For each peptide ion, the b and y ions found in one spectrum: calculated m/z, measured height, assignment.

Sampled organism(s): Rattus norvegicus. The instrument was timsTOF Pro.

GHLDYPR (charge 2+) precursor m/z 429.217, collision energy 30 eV
272.172[67] <y2> | 308.172[73] <b3> | 435.235[100] <y3> | 550.262[58] <y4> | 663.346[41] <y5>

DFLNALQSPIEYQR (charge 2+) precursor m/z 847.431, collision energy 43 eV
263.103[75] <b2> | 490.230[61] <b4> | 561.267[30] <b5> | 595.283[84] <y4> | 674.351[66] <b6> |
802.409[49] <b7> | 805.420[100] <y6> | 889.441[61] <b8> | 892.452[36] <y7> | 1020.511[83] <y8> |
1099.578[34] <b10> | 1133.595[41] <y9> | 1204.632[51] <y10> | 1318.675[54] <y11>

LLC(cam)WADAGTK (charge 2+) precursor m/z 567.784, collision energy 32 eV
227.175[11] <b2> | 305.182[23] <y3> | 376.219[18] <y4> | 387.206[21] <b3> | 491.246[40] <y5> |
562.283[78] <y6> | 644.323[13] <b5> | 748.362[88] <y7> | 759.349[12] <b6> | 830.387[9] <b7> |
887.408[16] <b8> | 908.393[100] <y8> | 1021.477[9] <y9>

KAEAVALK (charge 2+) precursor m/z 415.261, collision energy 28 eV
260.197[85] <y2> | 331.234[77] <y3> | 430.302[41] <y4> | 499.287[83] <b5> | 501.340[64] <y5> |
570.325[28] <b6> | 630.382[72] <y6> | 701.419[100] <y7>